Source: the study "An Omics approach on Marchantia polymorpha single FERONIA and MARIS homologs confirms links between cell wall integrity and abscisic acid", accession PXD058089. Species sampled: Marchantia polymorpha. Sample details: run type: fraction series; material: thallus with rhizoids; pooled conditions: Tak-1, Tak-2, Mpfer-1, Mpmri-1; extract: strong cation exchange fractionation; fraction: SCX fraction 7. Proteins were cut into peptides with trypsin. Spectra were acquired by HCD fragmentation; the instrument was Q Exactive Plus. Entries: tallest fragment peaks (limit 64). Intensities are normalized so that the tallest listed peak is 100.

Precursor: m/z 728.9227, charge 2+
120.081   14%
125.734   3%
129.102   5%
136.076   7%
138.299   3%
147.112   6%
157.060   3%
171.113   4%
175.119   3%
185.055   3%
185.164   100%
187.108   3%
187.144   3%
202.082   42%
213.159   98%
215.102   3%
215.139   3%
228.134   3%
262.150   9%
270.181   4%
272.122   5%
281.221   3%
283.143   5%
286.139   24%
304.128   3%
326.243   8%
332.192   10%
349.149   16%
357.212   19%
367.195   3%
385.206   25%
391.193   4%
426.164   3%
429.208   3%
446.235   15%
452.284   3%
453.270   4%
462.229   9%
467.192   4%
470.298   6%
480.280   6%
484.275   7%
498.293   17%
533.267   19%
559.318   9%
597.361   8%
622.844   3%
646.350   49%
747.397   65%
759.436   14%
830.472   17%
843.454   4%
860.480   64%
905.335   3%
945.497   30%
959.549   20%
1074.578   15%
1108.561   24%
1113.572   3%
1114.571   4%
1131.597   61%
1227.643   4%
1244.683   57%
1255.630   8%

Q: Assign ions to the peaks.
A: 147.112 -> y1+, 332.192 -> y3+, 446.235 -> y4+, 559.318 -> y5+, 646.350 -> y6+, 747.397 -> y7+, 860.480 -> y8+, 959.549 -> y9+, 480.280 -> y9++, 1074.578 -> y10+, 1131.597 -> y11+, 1244.683 -> y12+, 622.844 -> y12++, 213.159 -> b2+, 326.243 -> b3+, 498.293 -> b5+, 597.361 -> b6+, 129.102 -> y1-H2O+, 429.208 -> y4-NH3+, 843.454 -> y8-NH3+, 1114.571 -> y11-NH3+, 185.164 -> a2+, 470.298 -> a5+, 171.113 -> internal LG, 187.108 -> internal DV-CO, 187.144 -> internal IT-CO, 215.102 -> internal DV, 215.139 -> internal IT, 228.134 -> internal LN, 270.181 -> internal VLG, 272.122 -> internal GDV, 286.139 -> internal LGD, 385.206 -> internal VLGD

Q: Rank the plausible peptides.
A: LVLGDVITSLNGQK
Confidence: confident, 99%
Apparently also in the isolation window: SNFYDALLAAESR (2+), giving 175.119 -> y1+, 202.082 -> b2+, 262.150 -> y2+, 349.149 -> b3+, 391.193 -> y3+, 462.229 -> y4+, 533.267 -> y5+, 759.436 -> y7+, 830.472 -> y8+, 945.497 -> y9+, 1108.561 -> y10+, 1255.630 -> y11+